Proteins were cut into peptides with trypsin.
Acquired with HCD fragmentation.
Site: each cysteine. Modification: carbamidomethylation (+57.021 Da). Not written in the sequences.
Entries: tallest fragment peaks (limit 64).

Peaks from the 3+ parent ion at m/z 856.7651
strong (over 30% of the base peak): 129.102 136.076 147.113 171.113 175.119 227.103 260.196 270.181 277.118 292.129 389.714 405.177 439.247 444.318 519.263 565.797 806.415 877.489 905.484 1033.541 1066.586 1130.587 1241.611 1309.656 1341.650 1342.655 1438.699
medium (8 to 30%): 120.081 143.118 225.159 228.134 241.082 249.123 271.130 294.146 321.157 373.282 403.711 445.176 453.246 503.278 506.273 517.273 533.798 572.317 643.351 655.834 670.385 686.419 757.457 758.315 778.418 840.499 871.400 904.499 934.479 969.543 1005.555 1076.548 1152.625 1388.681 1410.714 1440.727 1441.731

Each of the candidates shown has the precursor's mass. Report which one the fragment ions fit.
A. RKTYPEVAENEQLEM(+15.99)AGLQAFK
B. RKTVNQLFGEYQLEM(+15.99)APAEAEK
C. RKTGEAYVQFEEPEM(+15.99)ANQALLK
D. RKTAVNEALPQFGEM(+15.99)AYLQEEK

C; RKTGEAYVQFEEPEM(+15.99)ANQALLK. A count of matched b and y ions gives 1 for A, 2 for B, 20 for C and 1 for D.

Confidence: 98%
What each peak is:
  147.113 y1
  260.196 y2
  373.282 y3
  444.318 y4
  686.419 y6
  757.457 y7
  904.499 y8
  1130.587 y10
  565.797 y10++
  1388.681 y12
  572.317 b5
  643.351 b6
  806.415 b7
  403.711 b7++
  905.484 b8
  453.246 b8++
  1033.541 b9
  517.273 b9++
  1309.656 b11
  1438.699 b12
  129.102 y1-H2O
  840.499 y8-CH4SO
  1066.586 y10-CH4SO
  533.798 y10-CH4SO++
  1241.611 y11-H2O
  778.418 a7
  877.489 a8
  1005.555 a9
  227.103 int(EP)
  228.134 int(VQ)
  249.123 int(FE-CO)
  277.118 int(FE)
  405.177 int(QFE)
  445.176 int(PEM(+15.99)A)
  120.081 imm F
  136.076 imm Y